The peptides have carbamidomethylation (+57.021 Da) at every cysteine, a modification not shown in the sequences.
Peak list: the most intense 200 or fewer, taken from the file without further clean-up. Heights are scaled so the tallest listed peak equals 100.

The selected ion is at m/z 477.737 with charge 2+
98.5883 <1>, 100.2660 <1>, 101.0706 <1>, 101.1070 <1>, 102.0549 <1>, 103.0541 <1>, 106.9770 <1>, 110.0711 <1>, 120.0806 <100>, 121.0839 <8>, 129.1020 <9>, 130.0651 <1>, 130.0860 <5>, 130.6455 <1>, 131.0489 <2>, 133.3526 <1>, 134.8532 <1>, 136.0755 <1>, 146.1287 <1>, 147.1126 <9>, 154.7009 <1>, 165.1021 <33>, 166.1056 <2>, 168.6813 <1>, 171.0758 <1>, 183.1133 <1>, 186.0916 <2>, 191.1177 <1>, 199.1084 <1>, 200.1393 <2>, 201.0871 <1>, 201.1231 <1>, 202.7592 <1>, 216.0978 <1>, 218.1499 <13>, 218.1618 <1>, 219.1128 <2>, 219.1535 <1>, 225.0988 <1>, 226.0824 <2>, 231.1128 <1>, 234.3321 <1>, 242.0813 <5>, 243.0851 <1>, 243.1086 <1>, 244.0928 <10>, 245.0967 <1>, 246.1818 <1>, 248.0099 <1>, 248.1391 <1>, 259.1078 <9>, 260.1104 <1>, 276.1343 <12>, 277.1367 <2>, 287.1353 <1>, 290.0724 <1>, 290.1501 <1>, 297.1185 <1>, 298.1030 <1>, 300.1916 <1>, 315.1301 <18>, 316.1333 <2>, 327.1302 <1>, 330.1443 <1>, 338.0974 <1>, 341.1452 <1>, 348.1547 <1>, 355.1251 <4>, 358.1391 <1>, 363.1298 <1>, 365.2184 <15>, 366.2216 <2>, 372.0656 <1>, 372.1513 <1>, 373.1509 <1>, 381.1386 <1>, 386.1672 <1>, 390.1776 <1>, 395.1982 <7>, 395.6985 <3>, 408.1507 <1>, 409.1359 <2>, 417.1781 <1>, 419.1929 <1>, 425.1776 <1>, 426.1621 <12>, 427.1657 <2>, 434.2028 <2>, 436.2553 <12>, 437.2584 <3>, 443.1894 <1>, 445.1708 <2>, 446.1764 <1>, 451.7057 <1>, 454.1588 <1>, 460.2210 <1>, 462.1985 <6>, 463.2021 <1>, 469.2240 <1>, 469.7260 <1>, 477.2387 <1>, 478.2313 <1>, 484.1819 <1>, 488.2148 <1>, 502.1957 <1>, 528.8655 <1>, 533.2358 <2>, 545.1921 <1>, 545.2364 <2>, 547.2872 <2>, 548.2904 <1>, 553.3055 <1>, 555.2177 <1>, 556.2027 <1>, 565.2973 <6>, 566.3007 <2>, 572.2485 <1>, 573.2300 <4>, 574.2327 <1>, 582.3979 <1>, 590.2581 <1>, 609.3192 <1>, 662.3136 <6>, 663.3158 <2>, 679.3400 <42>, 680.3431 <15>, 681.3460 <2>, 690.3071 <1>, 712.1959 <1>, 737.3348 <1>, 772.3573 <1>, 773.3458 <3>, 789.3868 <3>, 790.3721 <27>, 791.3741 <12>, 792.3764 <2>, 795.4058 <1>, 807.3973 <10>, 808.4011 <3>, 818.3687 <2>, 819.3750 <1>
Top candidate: FQNEAFAK
Confidence in the match: 0.99
Elemental formula: C44H63N11O13
Share of listed intensity explained: 78%
Cleavages seen: 7 of 7
Protein: Alkyl hydroperoxide reductase/ Thiol specific antioxidant/ Mal allergen (Fjoh_1249, A5FKJ3)
Location: 125-132
Residues whose order the peaks leave open: none
Peak identities: 147.1126 is y1, 218.1499 is y2, 365.2184 is y3, 436.2553 is y4, 565.2973 is y5, 679.3400 is y6, 807.3973 is y7, 276.1343 is b2, 390.1776 is b3, 590.2581 is b5, 129.1020 is y1-H2O, 130.0860 is y1-NH3, 200.1393 is y2-H2O, 201.1231 is y2-NH3, 547.2872 is y5-H2O, 662.3136 is y6-NH3, 789.3868 is y7-H2O, 790.3721 is y7-NH3, 395.1982 is y7-H2O^2+, 259.1078 is b2-NH3, 373.1509 is b3-NH3, 502.1957 is b4-NH3, 572.2485 is b5-H2O, 573.2300 is b5-NH3, 248.1391 is a2, 469.2240 is prec-NH3^2+, 191.1177 is int(AF-CO), 201.0871 is int(EA), 216.0978 is int(NE-CO), 219.1128 is int(AF), 226.0824 is int(NE-H2O), 243.1086 is int(QN), 244.0928 is int(NE), 290.1501 is int(AFA), 297.1185 is int(NEA-H2O), 315.1301 is int(NEA), 330.1443 is int(EAF-H2O), 348.1547 is int(EAF), 372.1513 is int(QNE), 419.1929 is int(EAFA), 443.1894 is int(QNEA), 462.1985 is int(NEAF), 101.0706 is immonium Q, 101.1070 is immonium K, 102.0549 is immonium E, 120.0806 is immonium F, 121.0839 is immonium F isotope, 219.1535 is y2 isotope, 245.0967 is int(NE) isotope, 260.1104 is b2-NH3 isotope, 277.1367 is b2 isotope, 316.1333 is int(NEA) isotope, 366.2216 is y3 isotope, 395.6985 is y7-H2O^2+ isotope, 437.2584 is y4 isotope, 463.2021 is int(NEAF) isotope, 548.2904 is y5-H2O isotope, 566.3007 is y5 isotope, 574.2327 is b5-NH3 isotope, 663.3158 is y6-NH3 isotope, 680.3431 is y6 isotope, 681.3460 is y6 2nd isotope, 791.3741 is y7-NH3 isotope, 792.3764 is y7-NH3 2nd isotope, 808.4011 is y7 isotope

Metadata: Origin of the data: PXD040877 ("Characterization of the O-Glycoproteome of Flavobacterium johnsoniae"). The biological material was derived from Flavobacterium johnsoniae UW101. The enzyme used for digestion was trypsin. The spectra were recorded on Orbitrap Fusion Lumos.